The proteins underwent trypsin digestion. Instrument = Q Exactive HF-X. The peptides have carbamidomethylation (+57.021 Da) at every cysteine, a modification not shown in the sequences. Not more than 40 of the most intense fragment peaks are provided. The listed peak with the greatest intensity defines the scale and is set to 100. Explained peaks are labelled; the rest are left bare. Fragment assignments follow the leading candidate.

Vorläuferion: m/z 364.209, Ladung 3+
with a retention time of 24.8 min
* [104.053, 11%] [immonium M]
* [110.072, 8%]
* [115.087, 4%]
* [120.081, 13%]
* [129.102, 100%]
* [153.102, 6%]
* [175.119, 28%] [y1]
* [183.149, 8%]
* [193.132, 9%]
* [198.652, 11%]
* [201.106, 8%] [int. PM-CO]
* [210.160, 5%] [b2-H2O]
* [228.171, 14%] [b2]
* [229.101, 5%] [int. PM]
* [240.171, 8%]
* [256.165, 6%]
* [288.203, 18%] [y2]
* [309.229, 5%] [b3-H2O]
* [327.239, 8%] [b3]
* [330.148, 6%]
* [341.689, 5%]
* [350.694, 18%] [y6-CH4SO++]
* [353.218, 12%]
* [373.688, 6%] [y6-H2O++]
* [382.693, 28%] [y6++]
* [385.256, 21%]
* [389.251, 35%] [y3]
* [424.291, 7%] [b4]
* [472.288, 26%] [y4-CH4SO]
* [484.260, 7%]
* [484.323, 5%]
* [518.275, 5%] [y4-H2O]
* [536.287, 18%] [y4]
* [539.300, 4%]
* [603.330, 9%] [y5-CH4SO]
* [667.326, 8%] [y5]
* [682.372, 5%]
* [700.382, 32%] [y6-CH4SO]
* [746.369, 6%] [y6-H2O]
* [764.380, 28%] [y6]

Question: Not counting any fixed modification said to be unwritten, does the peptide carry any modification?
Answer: Yes. To report: oxidation on M6.

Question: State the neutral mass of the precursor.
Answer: From (m/z − 1.00728) × 3 we get 1089.605 Da.

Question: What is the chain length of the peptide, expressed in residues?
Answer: It has 9 residues.

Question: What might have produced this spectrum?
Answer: VKVPMM[+15.9949]TLR
Confidence: confident, 98%

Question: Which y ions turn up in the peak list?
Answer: y1, y2, y3, y4, y5 and y6.